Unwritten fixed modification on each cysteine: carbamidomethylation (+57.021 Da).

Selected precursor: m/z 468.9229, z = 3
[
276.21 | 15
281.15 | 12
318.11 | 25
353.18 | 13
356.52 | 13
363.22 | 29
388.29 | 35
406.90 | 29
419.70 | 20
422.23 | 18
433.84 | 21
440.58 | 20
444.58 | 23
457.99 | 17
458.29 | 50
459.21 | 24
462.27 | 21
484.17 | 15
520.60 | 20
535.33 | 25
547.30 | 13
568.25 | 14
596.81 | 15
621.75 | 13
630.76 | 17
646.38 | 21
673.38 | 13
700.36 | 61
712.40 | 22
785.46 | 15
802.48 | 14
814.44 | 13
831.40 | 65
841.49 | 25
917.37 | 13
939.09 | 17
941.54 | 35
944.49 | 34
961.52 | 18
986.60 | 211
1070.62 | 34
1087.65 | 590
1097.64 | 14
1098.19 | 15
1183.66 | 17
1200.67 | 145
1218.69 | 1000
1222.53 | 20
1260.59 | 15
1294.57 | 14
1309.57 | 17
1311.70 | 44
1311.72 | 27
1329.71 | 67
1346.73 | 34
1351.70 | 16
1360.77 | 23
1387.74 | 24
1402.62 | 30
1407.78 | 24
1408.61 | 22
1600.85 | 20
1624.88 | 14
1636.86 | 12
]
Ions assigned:
388.29 → y(3)
646.38 → y(5)
802.48 → y(6)
458.29 → y(7)++
986.60 → y(8)
1087.65 → y(9)
363.22 → y(9)+++
1218.69 → y(10)
406.90 → y(10)+++
318.11 → b(3)
785.46 → y(6)-NH3
1070.62 → y(9)-NH3
535.33 → y(9)-H2O++
1200.67 → y(10)-H2O
1329.71 → y(11)-H2O
Top candidate: GEMTALREELKK
Posterior probability: 0.99
Close rivals: -
Modifications: none; Molecular formula: C59H105N17O20S; Calculated monoisotopic mass: 1403.7442 Da; Precursor mass error: +1.9 ppm; Explained intensity: 69%; Bonds covered: 7 of 11; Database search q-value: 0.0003; Source protein: Cytoplasmic dynein 1 heavy chain 1 (DYNC1H1, Q14204); Organism: Homo sapiens; Neutral mass: 1403.747 Da; Order taken from the database: G1-E2, L10-K12

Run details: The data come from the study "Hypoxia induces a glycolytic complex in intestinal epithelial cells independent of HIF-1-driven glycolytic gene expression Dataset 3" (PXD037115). This sample is of Homo sapiens origin. Recorded for this sample: strain: Caco-2; material: cells. Digestion of the proteins employed trypsin. MS/MS acquired on Q Exactive. Where isotope peaks gave a fragment's charge, it was converted to its singly charged m/z.